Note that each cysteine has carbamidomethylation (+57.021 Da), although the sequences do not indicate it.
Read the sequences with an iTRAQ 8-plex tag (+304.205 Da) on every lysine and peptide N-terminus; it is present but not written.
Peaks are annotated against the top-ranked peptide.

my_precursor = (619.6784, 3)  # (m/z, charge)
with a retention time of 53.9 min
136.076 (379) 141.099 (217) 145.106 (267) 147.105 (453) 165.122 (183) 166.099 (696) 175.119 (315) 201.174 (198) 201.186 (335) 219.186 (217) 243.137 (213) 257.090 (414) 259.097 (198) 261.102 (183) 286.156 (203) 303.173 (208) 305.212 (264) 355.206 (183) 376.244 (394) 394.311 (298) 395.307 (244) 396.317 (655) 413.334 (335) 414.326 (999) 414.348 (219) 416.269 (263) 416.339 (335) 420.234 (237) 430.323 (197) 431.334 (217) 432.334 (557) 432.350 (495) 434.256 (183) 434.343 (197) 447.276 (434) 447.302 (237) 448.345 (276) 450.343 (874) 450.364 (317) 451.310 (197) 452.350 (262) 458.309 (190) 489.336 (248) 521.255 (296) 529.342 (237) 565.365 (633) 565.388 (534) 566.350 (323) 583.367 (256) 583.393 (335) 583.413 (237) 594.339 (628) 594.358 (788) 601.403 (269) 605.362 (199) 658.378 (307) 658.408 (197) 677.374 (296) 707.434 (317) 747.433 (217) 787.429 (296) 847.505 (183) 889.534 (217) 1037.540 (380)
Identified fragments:
mz,ion
175.12,y1 +R
303.17,y2 +Q
416.27,y3 +L
529.34,y4 +L
658.38,y5 +E
787.43,y6 +E
1037.54,y8 +SY
376.24,b1 +A
594.36,b3 +AF
707.43,b4 +L
286.16,y2-NH3
889.53,b6-H2O
566.35,a3
136.08,Y immonium
305.21,tag ion
Proposed peptide: AAFLLSYEELLQR
Chance of being right: 90%
Calculated mass: 1856.0351 Da; Precursor error: -11.7 ppm; Protein match: Inter-alpha-trypsin inhibitor heavy chain 5 (ITIH5, A0ABI7Y4J3); Protein positions: 180-192; Organism: Felis catus; Neutral mass: 1856.013 Da; Residues the ladder does not order: A2-F3, S6-Y7

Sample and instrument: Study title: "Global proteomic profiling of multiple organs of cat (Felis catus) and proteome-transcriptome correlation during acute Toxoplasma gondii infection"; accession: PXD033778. Organism of origin: Felis catus. The digestion used trypsin. MS instrument: TripleTOF 5600.